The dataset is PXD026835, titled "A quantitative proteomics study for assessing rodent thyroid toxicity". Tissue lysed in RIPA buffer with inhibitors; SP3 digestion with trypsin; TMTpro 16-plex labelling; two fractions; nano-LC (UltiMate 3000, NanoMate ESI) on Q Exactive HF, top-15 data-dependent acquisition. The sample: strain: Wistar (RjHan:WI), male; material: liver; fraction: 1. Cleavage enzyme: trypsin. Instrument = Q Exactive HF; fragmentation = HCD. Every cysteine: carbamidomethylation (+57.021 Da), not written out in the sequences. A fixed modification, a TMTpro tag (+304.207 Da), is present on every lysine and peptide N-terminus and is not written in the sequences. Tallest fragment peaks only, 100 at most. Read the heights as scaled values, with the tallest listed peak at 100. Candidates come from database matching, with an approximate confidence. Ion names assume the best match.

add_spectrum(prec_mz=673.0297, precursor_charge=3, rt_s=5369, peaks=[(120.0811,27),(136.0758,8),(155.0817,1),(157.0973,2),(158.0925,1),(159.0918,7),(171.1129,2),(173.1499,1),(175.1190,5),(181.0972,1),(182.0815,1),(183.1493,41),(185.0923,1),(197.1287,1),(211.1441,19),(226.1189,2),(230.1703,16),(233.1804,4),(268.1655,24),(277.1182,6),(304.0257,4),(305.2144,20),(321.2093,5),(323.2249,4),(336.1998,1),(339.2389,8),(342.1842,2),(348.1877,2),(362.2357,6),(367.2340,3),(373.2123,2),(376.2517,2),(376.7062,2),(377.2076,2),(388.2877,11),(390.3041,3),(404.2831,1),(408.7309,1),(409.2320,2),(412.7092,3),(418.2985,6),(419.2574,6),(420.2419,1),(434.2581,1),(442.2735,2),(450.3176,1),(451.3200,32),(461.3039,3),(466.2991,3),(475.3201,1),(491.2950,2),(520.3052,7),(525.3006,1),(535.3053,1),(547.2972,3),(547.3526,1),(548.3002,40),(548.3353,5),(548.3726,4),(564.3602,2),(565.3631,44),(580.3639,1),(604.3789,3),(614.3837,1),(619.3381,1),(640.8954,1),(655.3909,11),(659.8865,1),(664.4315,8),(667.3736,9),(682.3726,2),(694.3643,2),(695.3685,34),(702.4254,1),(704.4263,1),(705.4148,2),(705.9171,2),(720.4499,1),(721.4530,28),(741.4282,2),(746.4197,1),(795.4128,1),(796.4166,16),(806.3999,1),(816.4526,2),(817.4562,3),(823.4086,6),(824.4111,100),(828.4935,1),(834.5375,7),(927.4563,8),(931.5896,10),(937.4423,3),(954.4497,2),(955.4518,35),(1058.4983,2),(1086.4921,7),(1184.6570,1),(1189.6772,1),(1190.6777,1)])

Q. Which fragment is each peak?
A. y1 +K at 451.32; y2 +N at 565.36; y3 +V at 664.43; y4 +G at 721.45; y5 +L at 834.54; y6 +P at 931.59; y6^2 at 466.30; b1 +G at 362.24; b2 +G at 419.26; b3 +E at 548.30; b4 +F at 695.37; b5 +E at 824.41; b6 +M at 955.45; b7 +M at 1086.49; y2-H2O at 547.35; y2-NH3 at 548.34; y4-NH3 at 704.43; b5-H2O at 806.40; b6-H2O at 937.44; a3 at 520.31; a4 at 667.37; a5 at 796.42; a6 at 927.46; a7 at 1058.50; internal-GV at 157.10; internal-LG at 171.11; internal-PL-CO at 183.15; internal-PL at 211.14; internal-PLG at 268.17; internal-EF at 277.12; internal-MPL at 342.18; internal-PLGV at 367.23; immonium F at 120.08; cleaved tag at 305.21

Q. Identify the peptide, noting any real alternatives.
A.
  GGEFEMMPLGVNK (prob. 0.99)

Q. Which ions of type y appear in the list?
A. y1, y2, y3, y4, y5 and y6.

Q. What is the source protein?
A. Murinoglobulin-1 (Mug1, Q03626), residues 710 to 722.

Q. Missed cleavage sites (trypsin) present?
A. None were missed.